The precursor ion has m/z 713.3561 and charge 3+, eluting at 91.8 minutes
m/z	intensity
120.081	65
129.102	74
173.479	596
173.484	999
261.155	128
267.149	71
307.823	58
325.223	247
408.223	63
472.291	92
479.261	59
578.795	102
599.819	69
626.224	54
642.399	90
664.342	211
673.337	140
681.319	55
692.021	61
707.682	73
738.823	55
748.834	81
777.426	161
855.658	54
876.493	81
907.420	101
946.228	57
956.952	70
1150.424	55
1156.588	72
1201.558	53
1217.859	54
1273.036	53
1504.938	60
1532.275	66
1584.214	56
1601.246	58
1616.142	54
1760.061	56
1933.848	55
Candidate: KPVFGIC(triox)M(ox)GHQVLGQAFGGK, 90%
Calculated mass: 2137.0449 Da; Precursor error: +0.7 ppm; Protein: Carbamoyl phosphate synthase arginine-specific small chain (CHLRE_06g308500v5, A8IMN5); Residues: 340-359; Taxon: Chlamydomonas reinhardtii; Observed mass: 2137.046 Da; Order not shown by the fragments: K1-P2, G5-I6, G9-Q11, G14-Q15, G18-K20
Labelled peaks:
y3: 261.155
y4: 408.223
y5: 479.261
y7: 664.342
y8: 777.426
y9: 876.493
y12(2+): 599.819
y13(2+): 673.337
y14(2+): 748.834
y17(2+): 907.420
y18(2+): 956.952
b3: 325.223
b4: 472.291
b6: 642.399
b12(2+): 681.319
y1-H2O: 129.102
p-CH4SO(3+): 692.021
p-NH3(3+): 707.682
imm(F): 120.081

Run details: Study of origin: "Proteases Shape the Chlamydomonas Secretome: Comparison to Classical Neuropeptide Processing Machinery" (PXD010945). The analysed material came from Chlamydomonas reinhardtii. Experimental condition: material: soluble secretome of mating gametes; extract: SDS-PAGE gel slice, tryptic digest. Enzyme: trypsin. These are HCD spectra acquired on Orbitrap Fusion.